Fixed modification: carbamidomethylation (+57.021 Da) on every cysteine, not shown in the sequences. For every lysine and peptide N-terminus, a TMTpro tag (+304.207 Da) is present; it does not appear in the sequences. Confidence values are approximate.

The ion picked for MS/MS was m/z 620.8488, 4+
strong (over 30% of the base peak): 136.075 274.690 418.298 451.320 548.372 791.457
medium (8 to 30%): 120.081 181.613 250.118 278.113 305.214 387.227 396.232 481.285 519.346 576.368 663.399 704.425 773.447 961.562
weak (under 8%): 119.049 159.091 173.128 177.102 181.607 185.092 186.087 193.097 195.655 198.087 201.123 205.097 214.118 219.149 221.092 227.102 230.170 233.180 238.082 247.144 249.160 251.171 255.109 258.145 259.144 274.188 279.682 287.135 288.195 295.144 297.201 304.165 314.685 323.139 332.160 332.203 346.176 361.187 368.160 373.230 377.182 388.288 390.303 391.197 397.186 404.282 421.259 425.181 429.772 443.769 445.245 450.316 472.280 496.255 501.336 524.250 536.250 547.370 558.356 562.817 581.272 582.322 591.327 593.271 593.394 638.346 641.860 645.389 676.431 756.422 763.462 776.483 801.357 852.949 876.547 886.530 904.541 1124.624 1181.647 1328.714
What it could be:
1. ITGQSLGYGFVNYIDPK (confidence 99%)
Elemental formula: C103[13C]14H180N22[15N]4O32
Calculated mass: 2479.3608 Da
Error: +2.1 ppm
Share of listed intensity explained: 75%
Marked peaks:
548.37 → y2
451.32 → y1
136.08 → imm Y
418.30 → b1
274.69 → y2^2
791.46 → b5
773.45 → b5-18
663.40 → y3
704.43 → b4
961.56 → b7
519.35 → b2
120.08 → imm F
576.37 → b3
278.11 → int(NY)
305.21 → whole tag
250.12 → int(NY-28)
1181.65 → b9
390.30 → a1
904.54 → b6
214.12 → int(VN)
177.10 → int(GF-28)
193.10 → int(GY-28)
763.46 → a5
776.48 → y4
221.09 → int(GY)
377.18 → int(VNY)
361.19 → int(FVN)
501.34 → b2-18
205.10 → int(GF)
886.53 → b6-18
173.13 → int(SL-28)
676.43 → a4
332.20 → y3^2
186.09 → int(GQ)
368.16 → int(YGF)
247.14 → int(FV)
1124.62 → b8
641.86 → y8-17^2
219.15 → int(FV-28)
425.18 → int(GYGF)
304.17 → int(GFV)
645.39 → y3-18
287.14 → int(TGQ)
201.12 → int(SL)
524.25 → int(FVNY)
391.20 → int(NYI)
1328.71 → b10
876.55 → a6
258.15 → int(SLG)
558.36 → b3-18

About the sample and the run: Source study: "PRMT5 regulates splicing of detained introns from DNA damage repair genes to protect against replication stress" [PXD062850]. The specimen is from Homo sapiens. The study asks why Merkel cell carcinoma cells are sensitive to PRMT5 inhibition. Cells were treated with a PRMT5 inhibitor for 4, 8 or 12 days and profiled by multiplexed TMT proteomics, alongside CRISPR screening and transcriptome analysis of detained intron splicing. The enzyme used for digestion was trypsin. Measured on Orbitrap Eclipse (HCD).